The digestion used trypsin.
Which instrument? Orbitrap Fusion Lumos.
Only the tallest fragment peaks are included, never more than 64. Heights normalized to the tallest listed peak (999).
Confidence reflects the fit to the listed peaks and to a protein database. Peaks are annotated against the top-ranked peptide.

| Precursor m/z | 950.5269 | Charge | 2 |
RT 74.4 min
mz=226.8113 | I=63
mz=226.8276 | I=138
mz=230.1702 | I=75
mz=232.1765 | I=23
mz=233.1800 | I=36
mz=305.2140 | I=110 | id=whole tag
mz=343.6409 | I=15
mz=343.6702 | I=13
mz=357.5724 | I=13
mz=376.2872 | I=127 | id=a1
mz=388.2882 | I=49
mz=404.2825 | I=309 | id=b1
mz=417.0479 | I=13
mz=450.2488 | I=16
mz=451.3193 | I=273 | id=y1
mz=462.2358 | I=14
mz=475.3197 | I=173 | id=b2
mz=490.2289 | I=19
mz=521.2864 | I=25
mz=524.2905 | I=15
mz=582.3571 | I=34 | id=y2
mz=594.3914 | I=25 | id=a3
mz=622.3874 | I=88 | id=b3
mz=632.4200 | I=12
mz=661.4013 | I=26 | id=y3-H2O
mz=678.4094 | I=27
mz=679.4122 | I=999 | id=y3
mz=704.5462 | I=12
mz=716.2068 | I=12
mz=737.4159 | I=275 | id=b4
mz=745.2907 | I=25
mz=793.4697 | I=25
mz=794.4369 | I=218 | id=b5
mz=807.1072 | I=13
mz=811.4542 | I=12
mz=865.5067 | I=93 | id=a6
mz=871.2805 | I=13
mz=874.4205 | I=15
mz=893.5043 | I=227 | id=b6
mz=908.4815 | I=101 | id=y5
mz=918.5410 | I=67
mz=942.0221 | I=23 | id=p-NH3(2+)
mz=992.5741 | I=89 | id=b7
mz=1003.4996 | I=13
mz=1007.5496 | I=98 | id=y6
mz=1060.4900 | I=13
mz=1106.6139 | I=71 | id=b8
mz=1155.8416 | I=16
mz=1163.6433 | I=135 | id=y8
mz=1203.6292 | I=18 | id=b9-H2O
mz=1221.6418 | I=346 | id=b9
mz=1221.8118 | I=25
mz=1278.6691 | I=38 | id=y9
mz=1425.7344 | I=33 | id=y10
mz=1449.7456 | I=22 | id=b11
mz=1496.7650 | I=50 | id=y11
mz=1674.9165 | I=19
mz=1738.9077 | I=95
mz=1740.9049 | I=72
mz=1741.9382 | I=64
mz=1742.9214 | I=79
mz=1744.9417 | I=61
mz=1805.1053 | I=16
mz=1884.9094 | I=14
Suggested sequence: [TMTpro]-VAFDGVVNDPMK[TMTpro], 99%
Modifications: a TMTpro tag on the N-terminus and a TMTpro tag on K12
Elemental formula: C73[13C]14H140N16[15N]4O24S
Theoretical neutral mass: 1899.0421 Da
Mass error: -1.5 ppm
Backbone bonds with an ion: 11 of 11
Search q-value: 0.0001
Observed mass: 1899.039 Da
Stretches of unproven order: none